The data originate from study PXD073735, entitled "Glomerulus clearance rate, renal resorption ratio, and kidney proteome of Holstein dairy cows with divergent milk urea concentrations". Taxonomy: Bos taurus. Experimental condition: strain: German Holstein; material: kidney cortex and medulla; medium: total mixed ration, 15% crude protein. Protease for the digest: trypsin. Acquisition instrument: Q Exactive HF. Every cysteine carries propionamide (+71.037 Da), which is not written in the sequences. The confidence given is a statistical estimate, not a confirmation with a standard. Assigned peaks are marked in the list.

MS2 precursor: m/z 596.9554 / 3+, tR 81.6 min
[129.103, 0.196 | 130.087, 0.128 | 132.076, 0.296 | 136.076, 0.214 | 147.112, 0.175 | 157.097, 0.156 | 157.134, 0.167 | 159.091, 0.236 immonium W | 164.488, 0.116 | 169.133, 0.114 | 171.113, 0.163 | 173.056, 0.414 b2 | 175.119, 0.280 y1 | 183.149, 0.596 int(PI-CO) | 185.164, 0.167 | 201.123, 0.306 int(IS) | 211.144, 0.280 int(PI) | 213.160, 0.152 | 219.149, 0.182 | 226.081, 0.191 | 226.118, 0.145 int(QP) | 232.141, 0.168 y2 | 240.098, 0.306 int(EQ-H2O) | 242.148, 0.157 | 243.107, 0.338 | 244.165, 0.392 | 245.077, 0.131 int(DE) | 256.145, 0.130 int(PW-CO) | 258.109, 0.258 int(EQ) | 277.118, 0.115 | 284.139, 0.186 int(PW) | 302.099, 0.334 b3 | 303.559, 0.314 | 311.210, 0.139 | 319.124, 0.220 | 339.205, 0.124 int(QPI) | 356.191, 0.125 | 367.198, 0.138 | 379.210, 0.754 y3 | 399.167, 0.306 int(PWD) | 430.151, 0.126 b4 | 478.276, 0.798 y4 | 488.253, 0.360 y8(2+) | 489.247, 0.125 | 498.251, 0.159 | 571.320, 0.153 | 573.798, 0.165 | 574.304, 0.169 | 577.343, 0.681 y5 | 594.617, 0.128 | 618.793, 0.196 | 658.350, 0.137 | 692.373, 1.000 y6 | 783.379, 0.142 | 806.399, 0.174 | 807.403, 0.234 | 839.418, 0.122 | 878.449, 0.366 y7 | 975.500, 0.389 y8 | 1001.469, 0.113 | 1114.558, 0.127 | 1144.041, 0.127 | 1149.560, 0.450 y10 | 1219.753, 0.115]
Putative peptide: GDEQPISSPWDVVFGR
Match probability: 99%
Theoretical neutral mass: 1787.8479 Da; Explained intensity: 58%; Protein match: NHL repeat-containing protein 2 (NHLRC2, A4IF69); Organism: Bos taurus; Measured neutral mass: 1787.844 Da; Residues whose order the peaks leave open: G1-D2, P5-I6